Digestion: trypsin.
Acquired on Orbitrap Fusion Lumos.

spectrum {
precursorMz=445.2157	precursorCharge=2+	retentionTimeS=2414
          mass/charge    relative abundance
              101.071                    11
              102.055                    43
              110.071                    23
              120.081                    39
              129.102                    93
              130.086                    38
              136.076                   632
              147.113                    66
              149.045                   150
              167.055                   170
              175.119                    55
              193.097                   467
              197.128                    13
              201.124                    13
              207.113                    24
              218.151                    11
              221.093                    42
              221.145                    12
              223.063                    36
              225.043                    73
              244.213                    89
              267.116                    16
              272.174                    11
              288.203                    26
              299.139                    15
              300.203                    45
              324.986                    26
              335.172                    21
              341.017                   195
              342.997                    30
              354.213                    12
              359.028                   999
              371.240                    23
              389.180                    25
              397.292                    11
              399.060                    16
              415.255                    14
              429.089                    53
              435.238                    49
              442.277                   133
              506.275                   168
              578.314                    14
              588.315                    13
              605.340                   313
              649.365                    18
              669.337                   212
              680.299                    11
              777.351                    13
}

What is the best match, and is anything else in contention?
GYYAM[Oxidation]LR
Estimated probability: 0.99

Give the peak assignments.
136.076 imm(Y), 175.119 y1+, 193.097 a2+, 221.093 b2+, 288.203 y2+, 335.172 y5++, 371.240 y3-CH4SO+, 435.238 y3+, 442.277 y4-CH4SO+, 506.275 y4+, 605.340 y5-CH4SO+, 669.337 y5+

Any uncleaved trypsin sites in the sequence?
No missed cleavages.